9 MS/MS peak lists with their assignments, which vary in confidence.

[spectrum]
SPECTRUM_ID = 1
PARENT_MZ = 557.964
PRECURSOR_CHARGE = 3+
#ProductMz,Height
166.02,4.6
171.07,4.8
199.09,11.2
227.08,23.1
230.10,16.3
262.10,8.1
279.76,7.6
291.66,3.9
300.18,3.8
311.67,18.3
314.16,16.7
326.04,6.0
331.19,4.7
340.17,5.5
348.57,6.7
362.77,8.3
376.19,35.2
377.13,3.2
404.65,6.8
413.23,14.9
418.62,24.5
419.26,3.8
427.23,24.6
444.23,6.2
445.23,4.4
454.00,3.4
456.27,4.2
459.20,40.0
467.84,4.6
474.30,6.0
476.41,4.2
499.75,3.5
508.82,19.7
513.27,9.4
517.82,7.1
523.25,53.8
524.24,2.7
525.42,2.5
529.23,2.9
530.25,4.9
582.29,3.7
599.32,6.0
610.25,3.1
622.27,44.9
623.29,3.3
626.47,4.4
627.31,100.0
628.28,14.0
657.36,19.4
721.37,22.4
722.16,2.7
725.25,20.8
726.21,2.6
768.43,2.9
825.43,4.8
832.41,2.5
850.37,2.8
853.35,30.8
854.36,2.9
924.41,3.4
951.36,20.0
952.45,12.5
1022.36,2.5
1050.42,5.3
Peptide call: [+229.1629]-TIS[+79.9663]NPEVVM[+15.9949]K[+229.1629] - 98%
Formula: C64[13C]8H125N14[15N]2O24PS; Calculated monoisotopic mass: 1670.8720 Da; Source protein: Afadin (AFDN, P55196)
Marked peaks: 376.19: y1 | 523.25: y2 | 262.10: y2^2 | 622.27: y3 | 311.67: y3^2 | 721.37: y4 | 850.37: y5 | 474.30: y6^2 | 331.19: b1 | 444.23: b2 | 725.25: b4 | 951.36: b6 | 1050.42: b7 | 832.41: y5-H2O | 513.27: b3-H3PO4 | 627.31: b4-H3PO4 | 314.16: b4-H3PO4^2 | 362.77: b5-H3PO4^2 | 853.35: b6-H3PO4 | 427.23: b6-H3PO4^2 or b2-NH3 | 377.13: y1 isotope | 524.24: y2 isotope | 623.29: y3 isotope | 628.28: b4-H3PO4 isotope | 726.21: b4 isotope | 854.36: b6-H3PO4 isotope

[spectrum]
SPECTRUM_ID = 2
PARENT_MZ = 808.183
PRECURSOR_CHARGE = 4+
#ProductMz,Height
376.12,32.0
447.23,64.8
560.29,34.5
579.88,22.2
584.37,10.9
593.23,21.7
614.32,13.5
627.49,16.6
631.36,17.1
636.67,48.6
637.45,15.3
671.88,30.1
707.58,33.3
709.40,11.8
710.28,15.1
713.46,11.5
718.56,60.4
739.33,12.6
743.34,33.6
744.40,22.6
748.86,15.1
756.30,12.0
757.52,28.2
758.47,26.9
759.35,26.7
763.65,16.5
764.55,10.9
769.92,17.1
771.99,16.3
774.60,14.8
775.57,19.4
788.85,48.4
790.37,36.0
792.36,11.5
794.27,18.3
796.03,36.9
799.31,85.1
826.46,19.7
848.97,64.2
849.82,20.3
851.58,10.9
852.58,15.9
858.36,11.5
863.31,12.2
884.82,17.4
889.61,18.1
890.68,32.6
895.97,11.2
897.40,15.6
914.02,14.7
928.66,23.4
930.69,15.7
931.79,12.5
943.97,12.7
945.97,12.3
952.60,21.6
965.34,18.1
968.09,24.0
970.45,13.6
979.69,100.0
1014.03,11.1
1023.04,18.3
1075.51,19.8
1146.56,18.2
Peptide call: [+229.1629]-VSVVEPGNFIAATSLYS[+79.9663]PESIQAIAK[+229.1629] - 50%; or [+229.1629]-VSVVEPGNFIAATS[+79.9663]LYSPESIQAIAK[+229.1629] - 35%; or [+229.1629]-VSVVEPGNFIAAT[+79.9663]SLYSPESIQAIAK[+229.1629] - 15%
Same sequence; the site is what is uncertain.
Source protein: D-beta-hydroxybutyrate dehydrogenase, mitochondrial (BDH1, Q02338)
Marked peaks for the first candidate: 376.12: y1 | 447.23: y2 | 560.29: y3 | 631.36: y4 | 593.23: y9^2 | 979.69: y16^2 | 614.32: b4 | 743.34: b5 | 897.40: b7 | 1146.56: y20-H3PO4^2 | 748.86: b13-H2O^2 | 848.97: b15-H2O^2 | 1014.03: b17-H2O^2 | 858.36: y13^2 or b15^2

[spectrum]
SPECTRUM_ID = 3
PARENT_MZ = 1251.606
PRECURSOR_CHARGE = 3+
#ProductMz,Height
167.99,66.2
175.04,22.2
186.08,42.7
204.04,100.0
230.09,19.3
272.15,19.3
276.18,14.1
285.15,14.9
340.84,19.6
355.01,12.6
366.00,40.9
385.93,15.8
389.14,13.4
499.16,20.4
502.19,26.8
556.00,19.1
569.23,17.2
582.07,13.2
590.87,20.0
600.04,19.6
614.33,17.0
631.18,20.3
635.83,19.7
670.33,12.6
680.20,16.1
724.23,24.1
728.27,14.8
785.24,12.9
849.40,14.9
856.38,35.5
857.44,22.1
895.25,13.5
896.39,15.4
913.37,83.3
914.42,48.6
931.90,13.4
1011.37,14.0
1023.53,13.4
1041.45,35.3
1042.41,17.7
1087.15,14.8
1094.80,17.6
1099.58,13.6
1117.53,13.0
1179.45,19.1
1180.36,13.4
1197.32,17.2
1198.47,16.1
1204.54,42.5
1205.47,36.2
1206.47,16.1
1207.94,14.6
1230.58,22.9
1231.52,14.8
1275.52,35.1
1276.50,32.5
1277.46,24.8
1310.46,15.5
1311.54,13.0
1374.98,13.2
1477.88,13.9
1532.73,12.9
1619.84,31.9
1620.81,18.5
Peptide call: [+229.1629]-S[+79.9663]SLTQSNTSLGSDSTLSSASGSLAYQGPGAELLTR - 55%; or [+229.1629]-SS[+79.9663]LTQSNTSLGSDSTLSSASGSLAYQGPGAELLTR - 35%
Same sequence; the site is what is uncertain.
Source protein: Rab11 family-interacting protein 5 (RAB11FIP5, Q9BXF6)
Marked peaks for the first candidate: 175.04: y1 | 276.18: y2 | 389.14: y3 | 502.19: y4 | 631.18: y5 | 856.38: y8 | 1041.45: y10 | 1204.54: y11 | 1275.52: y12 | 1532.73: y15 | 1619.84: y16 | 614.33: y5-NH3 | 499.16: b3-H3PO4 | 680.20: b4-H2O | 728.27: b5-H3PO4 | 895.25: b6-H2O | 1117.53: b9-H3PO4 | 1310.46: b10-H2O | 569.23: a3 | 896.39: y9-NH3 or b6-NH3 | 913.37: y9 or b6 | 1230.58: b10-H3PO4 or b23-H2O^2 | 857.44: y8 isotope | 1042.41: y10 isotope | 1205.47: y11 isotope | 1276.50: y12 isotope | 1620.81: y16 isotope

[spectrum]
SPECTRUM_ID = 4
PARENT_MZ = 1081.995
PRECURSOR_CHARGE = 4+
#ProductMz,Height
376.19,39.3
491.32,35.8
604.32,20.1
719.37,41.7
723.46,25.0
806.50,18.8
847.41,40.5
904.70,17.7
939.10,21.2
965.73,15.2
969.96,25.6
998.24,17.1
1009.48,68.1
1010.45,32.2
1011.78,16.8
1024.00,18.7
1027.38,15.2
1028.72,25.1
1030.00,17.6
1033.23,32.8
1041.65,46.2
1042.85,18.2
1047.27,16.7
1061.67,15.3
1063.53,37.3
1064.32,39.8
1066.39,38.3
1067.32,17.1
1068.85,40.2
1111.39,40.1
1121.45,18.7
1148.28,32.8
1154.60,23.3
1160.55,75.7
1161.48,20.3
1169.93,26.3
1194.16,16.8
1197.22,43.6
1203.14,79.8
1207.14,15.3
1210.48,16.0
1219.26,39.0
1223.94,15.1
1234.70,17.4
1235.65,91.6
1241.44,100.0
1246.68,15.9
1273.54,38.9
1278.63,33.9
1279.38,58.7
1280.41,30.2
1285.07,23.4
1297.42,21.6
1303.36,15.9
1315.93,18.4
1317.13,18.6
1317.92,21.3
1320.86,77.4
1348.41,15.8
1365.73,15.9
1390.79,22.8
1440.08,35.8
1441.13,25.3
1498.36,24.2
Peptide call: [+229.1629]-RDSGFSS[+79.9663]QGVDTYVEM[+15.9949]RPVSTSSNDSFSEQDLDK[+229.1629] - 25%; or [+229.1629]-RDSGFS[+79.9663]SQGVDTYVEM[+15.9949]RPVSTSSNDSFSEQDLDK[+229.1629] - 20%; or [+229.1629]-RDS[+79.9663]GFSSQGVDTYVEM[+15.9949]RPVSTSSNDSFSEQDLDK[+229.1629] - 20%; or [+229.1629]-RDSGFSSQGVDT[+79.9663]YVEM[+15.9949]RPVSTSSNDSFSEQDLDK[+229.1629] - 15%
Same sequence; the site is what is uncertain.
Marked peaks for the first candidate: 376.19: y1 | 491.32: y2 | 604.32: y3 | 719.37: y4 | 847.41: y5 | 1063.53: y7 | 1498.36: y24^2 | 723.46: b11^2 | 1219.26: b19^2 | 1203.14: b30^3 | 1241.44: b31^3 | 806.50: b13-H3PO4^2 | 904.70: b22^3 or b14^2 | 1121.45: b17^2 or y18^2 | 1160.55: b18-H2O^2 or b29^3 | 1169.93: b18^2 or b19-H3PO4^2

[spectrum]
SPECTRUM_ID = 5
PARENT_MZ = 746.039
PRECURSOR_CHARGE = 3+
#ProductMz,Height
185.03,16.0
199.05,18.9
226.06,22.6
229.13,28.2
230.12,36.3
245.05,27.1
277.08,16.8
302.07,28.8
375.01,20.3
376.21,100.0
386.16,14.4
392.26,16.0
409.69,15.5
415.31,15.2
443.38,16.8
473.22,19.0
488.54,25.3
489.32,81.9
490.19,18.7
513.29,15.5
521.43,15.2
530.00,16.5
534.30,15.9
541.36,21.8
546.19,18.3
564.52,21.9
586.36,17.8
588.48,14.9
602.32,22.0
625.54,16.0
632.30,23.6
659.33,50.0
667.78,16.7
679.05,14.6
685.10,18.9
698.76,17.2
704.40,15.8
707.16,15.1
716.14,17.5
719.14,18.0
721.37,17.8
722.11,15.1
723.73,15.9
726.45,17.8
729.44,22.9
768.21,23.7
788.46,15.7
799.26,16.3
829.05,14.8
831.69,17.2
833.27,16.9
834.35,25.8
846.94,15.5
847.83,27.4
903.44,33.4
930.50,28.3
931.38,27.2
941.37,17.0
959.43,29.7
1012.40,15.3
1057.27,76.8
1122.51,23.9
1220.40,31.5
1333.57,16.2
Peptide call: [+229.1629]-LSS[+79.9663]SDEEYLDEGLLK[+229.1629] - 35%; or [+229.1629]-LS[+79.9663]SSDEEYLDEGLLK[+229.1629] - 30%; or [+229.1629]-LSSS[+79.9663]DEEYLDEGLLK[+229.1629] - 30%
Same sequence; the site is what is uncertain.
Source protein: Ankyrin repeat domain-containing protein SOWAHB (SOWAHB, A6NEL2)
Marked peaks for the first candidate: 376.21: y1 | 489.32: y2 | 245.05: y2^2 | 602.32: y3 | 659.33: y4 | 788.46: y5 | 903.44: y6 | 799.26: b5 | 1057.27: b7 | 1220.40: b8 | 1333.57: b9 | 586.36: b4-H3PO4 | 490.19: y2 isotope

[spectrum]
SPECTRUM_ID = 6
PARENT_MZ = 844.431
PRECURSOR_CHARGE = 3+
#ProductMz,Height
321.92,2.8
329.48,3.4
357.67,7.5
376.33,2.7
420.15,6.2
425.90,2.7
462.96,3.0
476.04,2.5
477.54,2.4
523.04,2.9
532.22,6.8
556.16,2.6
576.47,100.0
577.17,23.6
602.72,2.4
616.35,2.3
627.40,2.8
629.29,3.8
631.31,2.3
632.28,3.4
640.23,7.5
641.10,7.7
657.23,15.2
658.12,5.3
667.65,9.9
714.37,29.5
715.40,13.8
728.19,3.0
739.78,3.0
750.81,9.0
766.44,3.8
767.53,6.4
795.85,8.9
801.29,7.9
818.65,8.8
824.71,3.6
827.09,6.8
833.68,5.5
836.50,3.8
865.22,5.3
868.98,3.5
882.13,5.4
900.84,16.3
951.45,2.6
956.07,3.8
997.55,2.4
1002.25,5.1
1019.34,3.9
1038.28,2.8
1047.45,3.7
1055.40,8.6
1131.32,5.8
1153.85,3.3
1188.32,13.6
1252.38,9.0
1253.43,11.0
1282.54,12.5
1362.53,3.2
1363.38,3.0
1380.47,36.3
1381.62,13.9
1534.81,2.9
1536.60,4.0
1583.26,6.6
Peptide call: [+229.1629]-ALSGTS[+79.9663]PDDVQPGPSVGPPSK[+229.1629] - 75%; or [+229.1629]-ALS[+79.9663]GTSPDDVQPGPSVGPPSK[+229.1629] - 15%; or [+229.1629]-ALSGT[+79.9663]SPDDVQPGPSVGPPSK[+229.1629] - 10%
Same sequence; the site is what is uncertain.
Source protein: Nitric oxide synthase-interacting protein (NOSIP, Q9Y314)
Marked peaks for the first candidate: 376.33: y1 | 657.23: y4 | 714.37: y5 | 357.67: y5^2 | 997.55: y8 | 576.47: y10^2 | 1038.28: b8 | 577.17: b9^2 | 1252.38: b10 | 1380.47: b11 | 795.85: y14-H2O^2 | 728.19: b6-H3PO4 | 1055.40: b9-H3PO4 | 1282.54: b11-H3PO4 | 1362.53: b11-H2O | 658.12: y4 isotope | 715.40: y5 isotope | 1363.38: b11-H2O isotope | 1381.62: b11 isotope

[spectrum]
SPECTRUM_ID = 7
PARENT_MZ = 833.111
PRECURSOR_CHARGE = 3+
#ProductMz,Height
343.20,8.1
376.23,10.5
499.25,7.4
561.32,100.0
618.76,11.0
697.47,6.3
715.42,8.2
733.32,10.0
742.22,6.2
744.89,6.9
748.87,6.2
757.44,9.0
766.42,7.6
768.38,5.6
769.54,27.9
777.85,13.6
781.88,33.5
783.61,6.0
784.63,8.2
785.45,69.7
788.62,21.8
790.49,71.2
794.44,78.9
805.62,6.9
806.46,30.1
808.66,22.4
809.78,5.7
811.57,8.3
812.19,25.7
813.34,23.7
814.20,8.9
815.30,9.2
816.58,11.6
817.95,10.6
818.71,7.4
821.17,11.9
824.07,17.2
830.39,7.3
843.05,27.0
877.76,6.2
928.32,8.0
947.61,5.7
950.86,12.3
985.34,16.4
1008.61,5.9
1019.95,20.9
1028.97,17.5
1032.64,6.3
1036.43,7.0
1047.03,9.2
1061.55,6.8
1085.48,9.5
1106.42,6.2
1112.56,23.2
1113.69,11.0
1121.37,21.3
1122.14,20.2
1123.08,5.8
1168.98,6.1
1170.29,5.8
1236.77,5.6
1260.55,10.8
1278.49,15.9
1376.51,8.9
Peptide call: [+229.1629]-LSS[+79.9663]TDDGYIDLQFK[+229.1629]K[+229.1629] - 65%; or [+229.1629]-LS[+79.9663]STDDGYIDLQFK[+229.1629]K[+229.1629] - 30%
Same sequence; the site is what is uncertain.
Source protein: Transmembrane protein 230 (TMEM230, Q96A57)
Marked peaks for the first candidate: 376.23: y1 | 733.32: y2 | 1008.61: y4 | 561.32: y5^2 | 1236.77: y6 | 618.76: y6^2 | 757.44: y8^2 | 785.45: y9^2 | 843.05: y10^2 | 950.86: y12^2 | 343.20: b1 | 928.32: b6 | 985.34: b7 | 1376.51: b10 | 1061.55: b14^2 | 1028.97: y14-H3PO4^2 | 499.25: b3-H3PO4 | 830.39: b6-H3PO4 | 1278.49: b10-H3PO4 | 715.42: b5-H3PO4 or y2-H2O

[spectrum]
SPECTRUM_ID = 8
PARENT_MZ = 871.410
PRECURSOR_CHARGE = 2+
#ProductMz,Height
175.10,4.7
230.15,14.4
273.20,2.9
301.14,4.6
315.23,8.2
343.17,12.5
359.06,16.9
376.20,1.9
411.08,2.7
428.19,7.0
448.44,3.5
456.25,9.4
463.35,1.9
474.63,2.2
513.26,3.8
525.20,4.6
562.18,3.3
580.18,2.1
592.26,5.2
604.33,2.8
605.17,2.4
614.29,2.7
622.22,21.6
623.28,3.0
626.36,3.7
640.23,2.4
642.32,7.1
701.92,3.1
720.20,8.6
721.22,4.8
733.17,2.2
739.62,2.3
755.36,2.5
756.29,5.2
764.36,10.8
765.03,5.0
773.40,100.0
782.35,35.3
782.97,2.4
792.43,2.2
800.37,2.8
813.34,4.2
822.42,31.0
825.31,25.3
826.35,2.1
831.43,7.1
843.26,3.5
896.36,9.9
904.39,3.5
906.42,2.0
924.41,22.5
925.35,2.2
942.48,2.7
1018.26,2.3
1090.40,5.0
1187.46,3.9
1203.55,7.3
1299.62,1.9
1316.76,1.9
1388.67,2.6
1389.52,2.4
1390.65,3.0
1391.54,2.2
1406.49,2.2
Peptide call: [+229.1629]-LLGENS[+79.9663]VPPS[+79.9663]PSR - 95%
Formula: C66[13C]4H119N18[15N]O28P2; Calculated monoisotopic mass: 1740.8052 Da; Source protein: Transmembrane protein 176B (TMEM176B, Q3YBM2)
Marked peaks: 175.10: y1 | 359.06: y3 | 720.20: y6 | 343.17: b1 | 456.25: b2 | 513.26: b3 | 642.32: b4 | 756.29: b5 | 428.19: y4-H3PO4 | 525.20: y5-H3PO4 | 622.22: y6-H3PO4 | 825.31: b6-H3PO4 | 906.42: b6-NH3 | 924.41: b7-H3PO4 | 315.23: a1 | 614.29: a4 | 822.42: parent-H3PO4^2 | 826.35: b6-H3PO4 isotope | 925.35: b7-H3PO4 isotope

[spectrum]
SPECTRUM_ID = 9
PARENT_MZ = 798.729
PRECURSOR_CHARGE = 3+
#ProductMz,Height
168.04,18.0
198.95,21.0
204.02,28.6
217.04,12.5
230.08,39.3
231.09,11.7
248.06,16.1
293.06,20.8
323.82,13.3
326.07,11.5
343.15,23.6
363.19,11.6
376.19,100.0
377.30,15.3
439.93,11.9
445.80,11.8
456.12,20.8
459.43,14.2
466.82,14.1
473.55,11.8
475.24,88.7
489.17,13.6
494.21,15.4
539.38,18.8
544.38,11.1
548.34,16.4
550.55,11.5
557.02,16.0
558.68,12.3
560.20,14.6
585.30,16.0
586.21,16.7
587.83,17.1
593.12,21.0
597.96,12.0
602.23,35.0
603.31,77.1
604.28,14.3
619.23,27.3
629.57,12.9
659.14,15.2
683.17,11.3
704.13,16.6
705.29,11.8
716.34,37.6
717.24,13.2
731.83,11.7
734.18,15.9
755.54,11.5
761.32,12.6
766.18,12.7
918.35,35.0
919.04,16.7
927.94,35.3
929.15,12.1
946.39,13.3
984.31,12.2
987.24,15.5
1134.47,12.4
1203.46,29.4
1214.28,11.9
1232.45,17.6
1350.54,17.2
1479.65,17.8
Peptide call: [+229.1629]-IIYDS[+79.9663]DSESEETLQVK[+229.1629] - 90%; or [+229.1629]-IIYDSDS[+79.9663]ESEETLQVK[+229.1629] - 5%
Same sequence; the site is what is uncertain.
Formula: C95[13C]8H167N20[15N]2O40P; Calculated monoisotopic mass: 2393.1657 Da; Source protein: Replication factor C subunit 1 (RFC1, P35251)
Marked peaks for the first candidate: 376.19: y1 | 475.24: y2 | 603.31: y3 | 716.34: y4 | 946.39: y6 | 343.15: b1 | 456.12: b2 | 619.23: b3 | 1232.45: b8 | 585.30: y3-H2O | 918.35: b6-H3PO4 | 1134.47: b8-H3PO4 | 1350.54: b10-H3PO4 | 1479.65: b11-H3PO4 | 766.18: parent-H3PO4^3 | 377.30: y1 isotope | 604.28: y3 isotope | 717.24: y4 isotope

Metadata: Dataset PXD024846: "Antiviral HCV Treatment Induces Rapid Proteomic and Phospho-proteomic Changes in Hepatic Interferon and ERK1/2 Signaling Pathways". Species sampled: Homo sapiens. Instrument for these spectra: Orbitrap Fusion. Fragments were measured at unit resolution, so match them within 0.5 m/z.